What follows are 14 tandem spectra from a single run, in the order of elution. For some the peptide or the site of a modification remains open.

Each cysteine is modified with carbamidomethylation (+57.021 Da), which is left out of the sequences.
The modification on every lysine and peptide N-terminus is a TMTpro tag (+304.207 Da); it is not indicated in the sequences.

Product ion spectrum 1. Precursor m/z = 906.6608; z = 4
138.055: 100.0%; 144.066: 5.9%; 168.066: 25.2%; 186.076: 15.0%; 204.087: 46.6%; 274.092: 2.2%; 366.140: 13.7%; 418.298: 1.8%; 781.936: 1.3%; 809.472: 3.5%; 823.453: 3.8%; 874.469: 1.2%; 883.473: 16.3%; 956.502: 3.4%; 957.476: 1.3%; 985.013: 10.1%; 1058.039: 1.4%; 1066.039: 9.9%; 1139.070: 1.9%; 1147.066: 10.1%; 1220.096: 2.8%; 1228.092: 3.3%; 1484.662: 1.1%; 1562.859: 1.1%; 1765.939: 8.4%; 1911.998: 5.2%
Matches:
1) LYLDHNNLTR with an N-glycan of about 2061 Da, composition not settled | 90%
Peak assignments: HexNAc fragment oxonium 138.06; HexNAc oxonium 204.09; HexNAc-2H2O oxonium 168.07; Y1²⁺ 883.47; HexNAc-H2O oxonium 186.08; HexHexNAc oxonium 366.14; Y2²⁺ 985.01; Y4²⁺ 1147.07; Y3²⁺ 1066.04; Y1 1765.94; HexNAc fragment oxonium 144.07; Y1+Fuc 1912.00; b4 809.47; Y1+Fuc²⁺ 956.50; Y5²⁺ 1228.09; b1 418.30; Y2+Fuc²⁺ 1058.04; Y0²⁺ 781.94; Y0 1562.86

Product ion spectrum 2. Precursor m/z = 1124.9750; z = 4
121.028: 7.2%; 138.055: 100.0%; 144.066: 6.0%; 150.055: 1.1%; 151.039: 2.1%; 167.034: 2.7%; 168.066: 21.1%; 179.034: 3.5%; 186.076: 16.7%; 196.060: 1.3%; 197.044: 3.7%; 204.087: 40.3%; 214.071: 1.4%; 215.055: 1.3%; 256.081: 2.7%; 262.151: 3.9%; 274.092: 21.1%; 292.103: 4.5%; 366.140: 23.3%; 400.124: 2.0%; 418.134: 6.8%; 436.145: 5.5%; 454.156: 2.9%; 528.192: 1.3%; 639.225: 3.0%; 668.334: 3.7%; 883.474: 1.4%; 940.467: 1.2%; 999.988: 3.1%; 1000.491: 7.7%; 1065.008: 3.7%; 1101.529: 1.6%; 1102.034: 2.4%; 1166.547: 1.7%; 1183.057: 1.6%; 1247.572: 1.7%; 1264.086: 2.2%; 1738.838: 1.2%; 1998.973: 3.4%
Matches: unknown

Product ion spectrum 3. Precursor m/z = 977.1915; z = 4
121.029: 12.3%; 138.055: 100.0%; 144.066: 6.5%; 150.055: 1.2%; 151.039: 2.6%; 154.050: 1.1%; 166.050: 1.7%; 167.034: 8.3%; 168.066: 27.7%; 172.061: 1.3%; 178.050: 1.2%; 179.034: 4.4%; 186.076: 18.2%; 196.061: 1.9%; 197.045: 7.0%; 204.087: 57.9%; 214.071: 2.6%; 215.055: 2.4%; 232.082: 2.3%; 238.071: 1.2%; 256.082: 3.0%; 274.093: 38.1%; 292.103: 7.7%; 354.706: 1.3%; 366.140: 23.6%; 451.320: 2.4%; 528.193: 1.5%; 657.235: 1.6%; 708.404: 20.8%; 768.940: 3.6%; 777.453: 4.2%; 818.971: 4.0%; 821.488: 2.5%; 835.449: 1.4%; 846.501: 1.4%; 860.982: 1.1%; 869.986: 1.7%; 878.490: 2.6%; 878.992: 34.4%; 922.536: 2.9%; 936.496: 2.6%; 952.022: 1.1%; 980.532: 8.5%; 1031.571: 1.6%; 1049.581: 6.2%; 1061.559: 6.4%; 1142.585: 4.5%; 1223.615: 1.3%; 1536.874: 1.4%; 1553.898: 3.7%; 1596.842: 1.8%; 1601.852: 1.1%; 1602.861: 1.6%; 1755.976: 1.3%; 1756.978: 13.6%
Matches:
1) GGN(+2350.83)VTLPCK via the M+1 peak | 90%
Peak assignments: HexNAc fragment oxonium 138.06; HexNAc oxonium 204.09; NeuAc-H2O oxonium 274.09; Y1²⁺ 878.99; HexNAc-2H2O oxonium 168.07; HexHexNAc oxonium 366.14; y3 708.40; HexNAc-H2O oxonium 186.08; Y1 1756.98; Y2²⁺ 980.53; NeuAc oxonium 292.10; HexNAc fragment oxonium 144.07; Y3²⁺ 1061.56; Y4²⁺ 1142.59; Y0²⁺ 777.45; Y0 1553.90; y5 922.54; y4 821.49; y1 451.32; HexHexNAcNeuAc oxonium 657.24; Hex2HexNAc oxonium 528.19; b6 846.50; y3²⁺ 354.71; Y5²⁺ 1223.62; Y1+Fuc²⁺ 952.02

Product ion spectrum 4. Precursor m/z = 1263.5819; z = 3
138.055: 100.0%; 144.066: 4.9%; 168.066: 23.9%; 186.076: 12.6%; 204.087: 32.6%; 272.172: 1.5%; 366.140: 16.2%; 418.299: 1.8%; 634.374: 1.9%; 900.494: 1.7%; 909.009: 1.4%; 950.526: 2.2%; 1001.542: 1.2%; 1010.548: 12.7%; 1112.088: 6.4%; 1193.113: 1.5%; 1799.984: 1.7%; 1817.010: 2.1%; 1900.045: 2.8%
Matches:
1) ITDIENGSLANIPR plus an N-glycan near 1972 Da; its composition is open | 90%
Peak assignments: HexNAc fragment oxonium 138.06; HexNAc oxonium 204.09; HexNAc-2H2O oxonium 168.07; HexHexNAc oxonium 366.14; Y1²⁺ 1010.55; HexNAc-H2O oxonium 186.08; Y2²⁺ 1112.09; HexNAc fragment oxonium 144.07; Y0 1817.01; b3 634.37; b1 418.30; y2 272.17; Y3²⁺ 1193.11; Y0²⁺ 909.01

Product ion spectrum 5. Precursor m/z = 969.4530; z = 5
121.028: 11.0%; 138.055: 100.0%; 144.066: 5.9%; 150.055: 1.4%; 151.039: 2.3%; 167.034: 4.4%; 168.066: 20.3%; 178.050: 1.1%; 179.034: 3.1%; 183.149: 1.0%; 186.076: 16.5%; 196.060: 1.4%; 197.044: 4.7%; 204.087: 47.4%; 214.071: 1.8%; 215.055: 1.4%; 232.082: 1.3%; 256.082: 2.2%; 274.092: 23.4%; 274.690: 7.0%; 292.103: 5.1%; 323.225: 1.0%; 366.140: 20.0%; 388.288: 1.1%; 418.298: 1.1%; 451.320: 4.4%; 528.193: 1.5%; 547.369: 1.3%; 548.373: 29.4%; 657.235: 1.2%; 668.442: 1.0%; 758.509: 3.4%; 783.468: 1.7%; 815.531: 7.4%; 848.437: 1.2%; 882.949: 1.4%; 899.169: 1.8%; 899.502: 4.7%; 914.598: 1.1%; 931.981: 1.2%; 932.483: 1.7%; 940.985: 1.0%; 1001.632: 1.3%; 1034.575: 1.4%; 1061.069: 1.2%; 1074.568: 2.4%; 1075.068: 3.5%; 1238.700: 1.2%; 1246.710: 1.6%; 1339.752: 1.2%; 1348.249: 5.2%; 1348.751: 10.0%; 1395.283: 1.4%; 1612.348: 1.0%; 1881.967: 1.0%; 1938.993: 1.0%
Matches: unassigned

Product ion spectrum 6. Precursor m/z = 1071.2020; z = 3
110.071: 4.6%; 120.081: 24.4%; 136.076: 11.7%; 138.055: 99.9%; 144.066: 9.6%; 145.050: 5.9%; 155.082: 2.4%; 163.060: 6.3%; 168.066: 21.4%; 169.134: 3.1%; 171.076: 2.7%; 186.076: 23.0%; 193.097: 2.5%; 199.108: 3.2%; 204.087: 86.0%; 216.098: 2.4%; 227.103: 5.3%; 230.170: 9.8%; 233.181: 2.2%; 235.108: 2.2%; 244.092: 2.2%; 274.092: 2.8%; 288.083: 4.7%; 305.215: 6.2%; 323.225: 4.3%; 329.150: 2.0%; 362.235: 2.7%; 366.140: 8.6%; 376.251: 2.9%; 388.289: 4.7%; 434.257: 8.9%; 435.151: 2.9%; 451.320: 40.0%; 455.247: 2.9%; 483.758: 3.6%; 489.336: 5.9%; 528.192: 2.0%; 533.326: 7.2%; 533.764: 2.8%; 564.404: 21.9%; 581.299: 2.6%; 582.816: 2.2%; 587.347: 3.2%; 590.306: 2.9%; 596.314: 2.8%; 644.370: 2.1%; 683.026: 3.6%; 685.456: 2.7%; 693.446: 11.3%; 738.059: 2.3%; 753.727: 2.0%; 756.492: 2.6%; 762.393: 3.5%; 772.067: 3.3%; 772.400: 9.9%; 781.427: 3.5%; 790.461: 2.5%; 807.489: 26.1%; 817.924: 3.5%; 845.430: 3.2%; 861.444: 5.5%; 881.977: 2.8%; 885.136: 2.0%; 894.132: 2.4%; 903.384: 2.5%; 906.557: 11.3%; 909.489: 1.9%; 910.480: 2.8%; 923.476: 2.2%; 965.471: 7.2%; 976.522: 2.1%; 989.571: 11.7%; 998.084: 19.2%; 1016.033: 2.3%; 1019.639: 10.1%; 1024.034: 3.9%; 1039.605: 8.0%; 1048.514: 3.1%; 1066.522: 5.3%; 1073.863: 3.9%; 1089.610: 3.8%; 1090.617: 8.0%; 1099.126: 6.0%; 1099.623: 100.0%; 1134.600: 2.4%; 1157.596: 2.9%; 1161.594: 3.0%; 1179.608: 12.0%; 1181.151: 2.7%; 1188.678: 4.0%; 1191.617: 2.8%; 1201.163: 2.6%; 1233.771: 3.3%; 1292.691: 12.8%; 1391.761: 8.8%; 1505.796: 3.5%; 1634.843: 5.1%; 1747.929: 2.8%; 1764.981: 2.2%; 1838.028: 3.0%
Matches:
1) EVN(+1216.42)DTLLVNELK | 90%
Peak assignments: Y1²⁺ 1099.62; HexNAc fragment oxonium 138.06; HexNAc oxonium 204.09; y1 451.32; y4 807.49; HexNAc-H2O oxonium 186.08; y2 564.40; HexNAc-2H2O oxonium 168.07; Y0²⁺ 998.08; y5 906.56; y3 693.45; y6 1019.64; HexNAc fragment oxonium 144.07; b1 434.26; HexHexNAc oxonium 366.14; b2 533.33; cleaved tag 305.22; b8 1188.68; b7 1089.61; b4 762.39; y8 1233.77; b5-H2O 845.43; Y2²⁺ 1201.16; y4-NH3 790.46; int. NE-CO 216.10; int. NE 244.09; b6 976.52; Hex2HexNAc oxonium 528.19

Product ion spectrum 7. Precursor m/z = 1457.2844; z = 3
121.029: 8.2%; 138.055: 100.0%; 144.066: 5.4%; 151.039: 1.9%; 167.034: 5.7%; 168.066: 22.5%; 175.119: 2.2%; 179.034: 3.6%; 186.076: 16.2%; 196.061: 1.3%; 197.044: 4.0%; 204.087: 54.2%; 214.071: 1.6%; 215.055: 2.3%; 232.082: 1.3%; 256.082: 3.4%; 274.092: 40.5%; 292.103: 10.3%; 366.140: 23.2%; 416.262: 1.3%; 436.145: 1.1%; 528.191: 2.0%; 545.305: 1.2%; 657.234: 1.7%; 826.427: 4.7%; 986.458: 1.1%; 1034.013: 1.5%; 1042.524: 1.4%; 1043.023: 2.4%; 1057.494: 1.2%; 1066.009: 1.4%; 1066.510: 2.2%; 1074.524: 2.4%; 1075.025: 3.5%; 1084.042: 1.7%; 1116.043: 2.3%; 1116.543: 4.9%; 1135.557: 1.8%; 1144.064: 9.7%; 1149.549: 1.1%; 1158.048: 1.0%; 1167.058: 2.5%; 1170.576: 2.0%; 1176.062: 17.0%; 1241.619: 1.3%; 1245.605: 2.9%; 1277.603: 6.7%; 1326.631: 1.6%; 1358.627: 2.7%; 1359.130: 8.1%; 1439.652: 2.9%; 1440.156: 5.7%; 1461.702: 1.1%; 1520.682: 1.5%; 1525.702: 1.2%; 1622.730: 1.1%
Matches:
1) GTFTDCALANM(+15.99)TEQIR, glycosylated (about 2222 Da of glycan, composition uncertain) | 90%
Peak assignments: HexNAc fragment oxonium 138.06; HexNAc oxonium 204.09; NeuAc-H2O oxonium 274.09; HexHexNAc oxonium 366.14; HexNAc-2H2O oxonium 168.07; Y1²⁺ 1176.06; HexNAc-H2O oxonium 186.08; NeuAc oxonium 292.10; Y3²⁺ M+1 1359.13; Y2²⁺ 1277.60; Y4²⁺ M+1 1440.16; HexNAc fragment oxonium 144.07; b5 826.43; Y4²⁺ 1439.65; Y3²⁺ 1358.63; y9-NH3 1074.52; y1 175.12; Hex2HexNAc oxonium 528.19; b8 1170.58; HexHexNAcNeuAc oxonium 657.23; y13-H2O 1520.68; b9 1241.62; y3 416.26; b7 1057.49; y4 545.31; b6 986.46

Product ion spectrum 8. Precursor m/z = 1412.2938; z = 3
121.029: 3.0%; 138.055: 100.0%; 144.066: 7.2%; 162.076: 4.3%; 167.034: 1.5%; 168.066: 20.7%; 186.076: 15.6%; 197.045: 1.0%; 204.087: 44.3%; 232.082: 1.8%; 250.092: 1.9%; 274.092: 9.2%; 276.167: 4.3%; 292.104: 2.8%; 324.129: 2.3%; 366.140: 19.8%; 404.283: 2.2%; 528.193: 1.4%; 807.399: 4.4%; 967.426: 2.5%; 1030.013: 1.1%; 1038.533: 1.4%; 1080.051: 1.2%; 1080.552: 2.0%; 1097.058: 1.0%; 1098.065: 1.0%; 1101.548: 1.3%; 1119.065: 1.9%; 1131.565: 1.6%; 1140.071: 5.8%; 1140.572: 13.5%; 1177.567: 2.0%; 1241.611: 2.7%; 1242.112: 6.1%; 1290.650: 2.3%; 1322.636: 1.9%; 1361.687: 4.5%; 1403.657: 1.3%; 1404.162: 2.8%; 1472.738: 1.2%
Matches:
1) VCQDCPLLAPLN(+2157.78)DTR via the M+1 peak | 90%
Peak assignments: HexNAc fragment oxonium 138.06; HexNAc oxonium 204.09; HexNAc-2H2O oxonium 168.07; HexHexNAc oxonium 366.14; HexNAc-H2O oxonium 186.08; Y1²⁺ M+1 1140.57; NeuAc-H2O oxonium 274.09; HexNAc fragment oxonium 144.07; Y2²⁺ M+1 1242.11; Y1²⁺ 1140.07; b9 1361.69; b4 807.40; y2 276.17; NeuAc oxonium 292.10; Y4²⁺ M+1 1404.16; Y2²⁺ 1241.61; b5 967.43; b8 1290.65; b1 404.28; b7 1177.57; Y3²⁺ 1322.64; Hex2HexNAc oxonium 528.19; Y0²⁺ 1038.53; Y4²⁺ 1403.66

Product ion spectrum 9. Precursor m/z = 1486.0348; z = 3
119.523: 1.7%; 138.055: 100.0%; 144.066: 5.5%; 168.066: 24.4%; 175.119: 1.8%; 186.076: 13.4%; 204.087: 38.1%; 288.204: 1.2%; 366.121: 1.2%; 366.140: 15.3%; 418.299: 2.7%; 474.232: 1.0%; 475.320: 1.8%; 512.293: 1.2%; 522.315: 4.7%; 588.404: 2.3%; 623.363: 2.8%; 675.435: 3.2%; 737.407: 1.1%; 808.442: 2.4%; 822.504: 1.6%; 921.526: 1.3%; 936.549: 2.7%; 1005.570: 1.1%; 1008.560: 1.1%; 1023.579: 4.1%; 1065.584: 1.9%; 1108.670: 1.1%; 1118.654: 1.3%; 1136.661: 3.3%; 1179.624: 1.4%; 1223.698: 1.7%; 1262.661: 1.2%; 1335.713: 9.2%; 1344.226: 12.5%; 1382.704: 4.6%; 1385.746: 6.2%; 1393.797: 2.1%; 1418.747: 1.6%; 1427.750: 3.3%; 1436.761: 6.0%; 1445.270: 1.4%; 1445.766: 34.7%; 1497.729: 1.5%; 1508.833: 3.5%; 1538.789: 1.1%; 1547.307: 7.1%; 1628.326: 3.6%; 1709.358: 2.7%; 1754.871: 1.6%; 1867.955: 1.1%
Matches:
1) LGLSFNSISAVDNGSLANTPHLR with an N-glycan of about 1769 Da, composition not settled | 90%
Peak assignments: HexNAc fragment oxonium 138.06; HexNAc oxonium 204.09; Y1²⁺ 1445.77; HexNAc-2H2O oxonium 168.07; HexHexNAc oxonium 366.14; HexNAc-H2O oxonium 186.08; Y0²⁺ 1344.23; Y2²⁺ 1547.31; HexNAc fragment oxonium 144.07; y4 522.32; b7 1023.58; Y3²⁺ 1628.33; b12 1508.83; b8 1136.66; b4 675.44; y5 623.36; b6 936.55; b1 418.30; Y4²⁺ 1709.36; y7 808.44; b3 588.40; b11 1393.80; y10 1065.58; b2 475.32; y1 175.12; b9 1223.70; b5 822.50; y11 1179.62; y8 921.53; b8-H2O 1118.65; y2 288.20; y9 1008.56; a8 1108.67; b7-H2O 1005.57; y6 737.41

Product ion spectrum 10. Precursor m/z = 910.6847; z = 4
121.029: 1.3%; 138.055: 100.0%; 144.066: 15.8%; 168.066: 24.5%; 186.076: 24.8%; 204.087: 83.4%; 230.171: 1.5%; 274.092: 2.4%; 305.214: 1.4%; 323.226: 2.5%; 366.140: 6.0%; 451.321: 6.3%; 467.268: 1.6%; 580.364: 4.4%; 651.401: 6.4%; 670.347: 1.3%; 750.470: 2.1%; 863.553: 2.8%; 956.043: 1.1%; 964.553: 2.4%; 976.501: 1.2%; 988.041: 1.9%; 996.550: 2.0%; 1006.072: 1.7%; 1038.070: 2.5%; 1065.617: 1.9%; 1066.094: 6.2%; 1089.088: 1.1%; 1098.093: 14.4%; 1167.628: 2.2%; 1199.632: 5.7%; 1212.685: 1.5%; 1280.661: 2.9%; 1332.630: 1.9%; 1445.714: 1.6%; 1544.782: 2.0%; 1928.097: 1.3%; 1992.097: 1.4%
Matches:
1) NM(+15.99)TLFSDLVAEK carrying about 1648 Da of N-glycan of unsettled composition | 90%
Peak assignments: HexNAc fragment oxonium 138.06; HexNAc oxonium 204.09; HexNAc-H2O oxonium 186.08; HexNAc-2H2O oxonium 168.07; HexNAc fragment oxonium 144.07; Y1²⁺ 1098.09; y3 651.40; y1 451.32; HexHexNAc oxonium 366.14; Y2²⁺ 1199.63; y2 580.36; Y3²⁺ 1280.66; y5 863.55; y4 750.47; Y0²⁺ 996.55; y7 1065.62; y8 1212.69; cleaved tag 305.21; Y0 1992.10

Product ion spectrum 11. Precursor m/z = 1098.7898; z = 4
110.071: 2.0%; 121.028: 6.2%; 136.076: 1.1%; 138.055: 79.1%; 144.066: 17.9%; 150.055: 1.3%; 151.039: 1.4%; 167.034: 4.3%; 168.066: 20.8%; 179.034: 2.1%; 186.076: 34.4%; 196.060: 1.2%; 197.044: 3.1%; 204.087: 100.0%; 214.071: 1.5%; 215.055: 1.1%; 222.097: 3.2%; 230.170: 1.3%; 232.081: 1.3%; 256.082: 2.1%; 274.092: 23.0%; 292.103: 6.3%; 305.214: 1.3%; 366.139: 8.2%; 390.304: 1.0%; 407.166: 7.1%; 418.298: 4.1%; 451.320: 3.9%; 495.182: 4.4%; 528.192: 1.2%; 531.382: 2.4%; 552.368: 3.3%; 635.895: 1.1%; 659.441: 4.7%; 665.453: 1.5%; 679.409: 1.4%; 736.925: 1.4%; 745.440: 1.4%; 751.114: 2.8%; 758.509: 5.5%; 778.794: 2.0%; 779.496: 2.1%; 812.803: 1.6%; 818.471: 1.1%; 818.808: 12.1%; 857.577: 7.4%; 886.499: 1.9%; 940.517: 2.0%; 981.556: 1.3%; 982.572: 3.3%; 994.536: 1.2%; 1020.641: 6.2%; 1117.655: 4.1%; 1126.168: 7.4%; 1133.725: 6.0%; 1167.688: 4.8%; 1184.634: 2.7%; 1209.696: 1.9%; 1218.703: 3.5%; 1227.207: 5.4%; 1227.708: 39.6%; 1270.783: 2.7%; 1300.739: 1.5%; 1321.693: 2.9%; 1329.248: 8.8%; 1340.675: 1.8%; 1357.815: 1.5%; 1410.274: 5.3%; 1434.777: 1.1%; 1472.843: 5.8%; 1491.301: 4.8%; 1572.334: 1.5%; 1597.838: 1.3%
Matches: unidentified

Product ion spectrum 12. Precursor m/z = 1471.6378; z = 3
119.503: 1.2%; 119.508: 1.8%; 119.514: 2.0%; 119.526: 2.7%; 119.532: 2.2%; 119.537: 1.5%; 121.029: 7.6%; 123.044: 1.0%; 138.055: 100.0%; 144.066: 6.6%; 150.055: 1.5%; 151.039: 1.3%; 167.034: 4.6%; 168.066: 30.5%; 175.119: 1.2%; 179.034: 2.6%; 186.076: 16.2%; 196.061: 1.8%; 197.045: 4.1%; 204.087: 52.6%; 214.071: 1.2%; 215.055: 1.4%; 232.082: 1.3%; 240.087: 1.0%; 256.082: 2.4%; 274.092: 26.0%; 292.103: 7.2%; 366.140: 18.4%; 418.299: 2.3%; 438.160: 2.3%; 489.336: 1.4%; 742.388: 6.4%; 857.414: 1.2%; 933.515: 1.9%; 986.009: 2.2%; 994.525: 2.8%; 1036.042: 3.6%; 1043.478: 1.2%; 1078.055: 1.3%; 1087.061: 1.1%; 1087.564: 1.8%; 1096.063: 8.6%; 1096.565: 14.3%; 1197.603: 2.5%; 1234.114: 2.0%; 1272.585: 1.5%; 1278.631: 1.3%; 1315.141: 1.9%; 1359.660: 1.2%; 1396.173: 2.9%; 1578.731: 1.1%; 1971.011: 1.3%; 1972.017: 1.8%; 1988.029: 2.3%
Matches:
1) LANLTQGEDQYYLR, glycosylated (about 2425 Da of glycan, composition uncertain) | 90%
Peak assignments: HexNAc fragment oxonium 138.06; HexNAc oxonium 204.09; HexNAc-2H2O oxonium 168.07; NeuAc-H2O oxonium 274.09; HexHexNAc oxonium 366.14; HexNAc-H2O oxonium 186.08; Y1²⁺ M+1 1096.57; Y1²⁺ 1096.06; NeuAc oxonium 292.10; HexNAc fragment oxonium 144.07; y5 742.39; Y0²⁺ 994.53; Y2²⁺ 1197.60; b1 418.30; Y0 1988.03; y10 1272.59; b2 489.34; Y3²⁺ 1278.63; y6 857.41; y8 1043.48; y1 175.12; Y4²⁺ 1359.66

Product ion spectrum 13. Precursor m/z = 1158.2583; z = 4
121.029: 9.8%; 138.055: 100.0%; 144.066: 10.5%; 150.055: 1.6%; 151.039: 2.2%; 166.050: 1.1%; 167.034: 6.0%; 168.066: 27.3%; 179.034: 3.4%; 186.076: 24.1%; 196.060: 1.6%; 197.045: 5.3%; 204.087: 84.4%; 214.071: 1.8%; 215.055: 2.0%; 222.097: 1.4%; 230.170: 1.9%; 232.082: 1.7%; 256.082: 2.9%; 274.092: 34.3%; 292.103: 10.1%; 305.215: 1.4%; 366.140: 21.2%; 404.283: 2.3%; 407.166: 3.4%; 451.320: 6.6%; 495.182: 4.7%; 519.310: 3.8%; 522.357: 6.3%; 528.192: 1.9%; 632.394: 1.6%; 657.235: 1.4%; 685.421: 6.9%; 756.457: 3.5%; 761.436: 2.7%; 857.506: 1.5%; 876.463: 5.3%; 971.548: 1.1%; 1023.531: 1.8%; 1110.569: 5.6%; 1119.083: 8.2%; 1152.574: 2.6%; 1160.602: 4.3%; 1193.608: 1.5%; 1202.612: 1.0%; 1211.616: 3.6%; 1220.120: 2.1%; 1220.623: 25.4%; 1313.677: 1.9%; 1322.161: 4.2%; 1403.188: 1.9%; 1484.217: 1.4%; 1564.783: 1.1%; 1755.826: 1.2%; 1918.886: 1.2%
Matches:
1) VDLEDFENNTAYAK, glycosylated (about 2393 Da of glycan, composition uncertain) | 90%
Peak assignments: HexNAc fragment oxonium 138.06; HexNAc oxonium 204.09; NeuAc-H2O oxonium 274.09; HexNAc-2H2O oxonium 168.07; Y1²⁺ 1220.62; HexNAc-H2O oxonium 186.08; HexHexNAc oxonium 366.14; HexNAc fragment oxonium 144.07; NeuAc oxonium 292.10; Y0²⁺ 1119.08; y3 685.42; y1 451.32; y2 522.36; b5 876.46; Y2²⁺ 1322.16; b2 519.31; y4 756.46; b4 761.44; b7 1152.57; b1 404.28; Hex2HexNAc oxonium 528.19; Y3²⁺ 1403.19; b6 1023.53; b3 632.39; y5 857.51; HexHexNAcNeuAc oxonium 657.24; Y4²⁺ 1484.22; cleaved tag 305.22; y6 971.55

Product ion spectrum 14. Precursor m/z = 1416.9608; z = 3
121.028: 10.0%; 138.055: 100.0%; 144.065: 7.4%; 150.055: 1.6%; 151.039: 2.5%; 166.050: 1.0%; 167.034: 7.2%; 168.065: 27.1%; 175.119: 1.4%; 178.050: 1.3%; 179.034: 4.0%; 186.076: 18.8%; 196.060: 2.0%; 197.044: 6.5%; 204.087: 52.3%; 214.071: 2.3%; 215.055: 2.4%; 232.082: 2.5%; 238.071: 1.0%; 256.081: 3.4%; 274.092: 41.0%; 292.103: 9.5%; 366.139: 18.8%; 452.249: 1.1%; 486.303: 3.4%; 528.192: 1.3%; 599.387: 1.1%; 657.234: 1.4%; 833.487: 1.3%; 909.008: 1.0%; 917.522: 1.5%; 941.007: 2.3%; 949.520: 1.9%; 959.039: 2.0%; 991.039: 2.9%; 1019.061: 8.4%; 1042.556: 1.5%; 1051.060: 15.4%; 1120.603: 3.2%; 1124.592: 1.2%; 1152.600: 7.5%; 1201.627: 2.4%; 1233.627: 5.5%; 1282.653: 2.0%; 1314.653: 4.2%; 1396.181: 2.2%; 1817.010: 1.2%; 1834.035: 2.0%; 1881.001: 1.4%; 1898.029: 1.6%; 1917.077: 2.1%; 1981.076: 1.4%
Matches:
1) M(+15.99)IENGSLSFLPTLR plus an N-glycan near 2351 Da; its composition is open | 90%
Peak assignments: HexNAc fragment oxonium 138.06; HexNAc oxonium 204.09; HexNAc-2H2O oxonium 168.07; HexNAc-H2O oxonium 186.08; HexHexNAc oxonium 366.14; Y1²⁺ 1051.06; HexNAc fragment oxonium 144.07; Y3²⁺ 1233.63; Y4²⁺ 1314.65; y4 486.30; Y0²⁺ 949.52; Y0 1898.03; y1 175.12; Hex2HexNAc oxonium 528.19; y7 833.49; y5 599.39; b1 452.25

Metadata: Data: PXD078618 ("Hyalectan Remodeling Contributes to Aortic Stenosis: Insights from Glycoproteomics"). Derived from Homo sapiens. Conditions of this sample: material: aortic valve leaflet; extract: guanidine HCl extract, glycopeptide enriched (HILIC-Z); multiplexed groups: control valve, noncalcified and calcified regions of diseased valve, pooled reference. Proteolytic enzyme: trypsin. Note that the data were acquired on Orbitrap Ascend with HCD fragmentation.